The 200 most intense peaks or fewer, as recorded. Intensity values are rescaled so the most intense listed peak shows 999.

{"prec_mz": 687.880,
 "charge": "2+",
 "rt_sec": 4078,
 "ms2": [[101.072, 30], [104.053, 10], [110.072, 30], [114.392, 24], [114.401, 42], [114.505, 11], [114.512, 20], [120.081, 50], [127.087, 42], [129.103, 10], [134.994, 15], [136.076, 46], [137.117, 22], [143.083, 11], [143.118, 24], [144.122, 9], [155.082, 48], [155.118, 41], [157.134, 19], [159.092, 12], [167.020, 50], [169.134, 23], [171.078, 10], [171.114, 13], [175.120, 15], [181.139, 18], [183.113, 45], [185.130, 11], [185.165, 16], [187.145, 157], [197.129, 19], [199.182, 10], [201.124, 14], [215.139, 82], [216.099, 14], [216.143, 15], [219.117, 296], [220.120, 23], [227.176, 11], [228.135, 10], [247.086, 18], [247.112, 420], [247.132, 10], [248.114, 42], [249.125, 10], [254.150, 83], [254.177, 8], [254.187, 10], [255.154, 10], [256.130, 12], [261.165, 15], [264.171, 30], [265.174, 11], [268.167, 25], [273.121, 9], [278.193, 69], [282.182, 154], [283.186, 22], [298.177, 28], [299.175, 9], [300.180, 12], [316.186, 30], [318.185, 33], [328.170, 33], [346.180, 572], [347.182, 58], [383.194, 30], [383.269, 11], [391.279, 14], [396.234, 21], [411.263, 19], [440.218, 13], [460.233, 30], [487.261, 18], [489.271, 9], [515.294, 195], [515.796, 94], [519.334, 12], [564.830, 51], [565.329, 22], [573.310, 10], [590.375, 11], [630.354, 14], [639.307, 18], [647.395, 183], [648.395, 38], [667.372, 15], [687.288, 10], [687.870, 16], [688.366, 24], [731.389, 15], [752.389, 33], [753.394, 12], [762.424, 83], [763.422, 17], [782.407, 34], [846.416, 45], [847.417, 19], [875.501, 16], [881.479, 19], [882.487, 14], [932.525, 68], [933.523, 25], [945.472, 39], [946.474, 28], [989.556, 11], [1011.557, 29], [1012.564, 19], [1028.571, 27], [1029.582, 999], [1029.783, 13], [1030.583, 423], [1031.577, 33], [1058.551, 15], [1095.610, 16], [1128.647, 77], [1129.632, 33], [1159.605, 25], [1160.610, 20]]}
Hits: {"M[Oxidation]VVPGLDGAQIPR[Label:13C(6)]": "99%"}
Intensity explained: 73% | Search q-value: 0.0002 | Order not fixed by the main ion series: M1-V2
Annotation:
- imm Q, 101.07
- imm M, 104.05
- int PG-CO, 127.09
- int GL-CO, 143.12
- int PG, 155.08
- int VP-CO, 169.13
- int GL, 171.11
- y1, 181.14
- b2-CH4SO, 183.11
- int VP, 197.13
- a2, 219.12
- a2 M+1, 220.12
- b2, 247.11
- b2 M+1, 248.11
- int VPG, 254.15
- int VPG M+1, 255.15
- y2-NH3, 261.17
- int PGL, 268.17
- y2, 278.19
- b3-CH4SO, 282.18
- b3-CH4SO M+1, 283.19
- a3, 318.19
- b3-H2O, 328.17
- b3, 346.18
- b3 M+1, 347.18
- int PGLD, 383.19
- y3, 391.28
- int PGLDG, 440.22
- y10++, 515.29
- y10++ M+1, 515.80
- y4, 519.33
- y11++, 564.83
- y11++ M+1, 565.33
- y5, 590.38
- y6, 647.40
- y6 M+1, 648.40
- y7, 762.42
- y7 M+1, 763.42
- y8, 875.50
- y9, 932.53
- y9 M+1, 933.52
- y10, 1029.58
- y10 M+1, 1030.58
- y11, 1128.65

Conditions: This sample is of Homo sapiens origin. Conditions of this sample: strain: SNU-16; material: cells; health: stomach cancer; fraction: fraction 6. Digestion protease: trypsin. MS instrument: Q Exactive | fragmentation: HCD.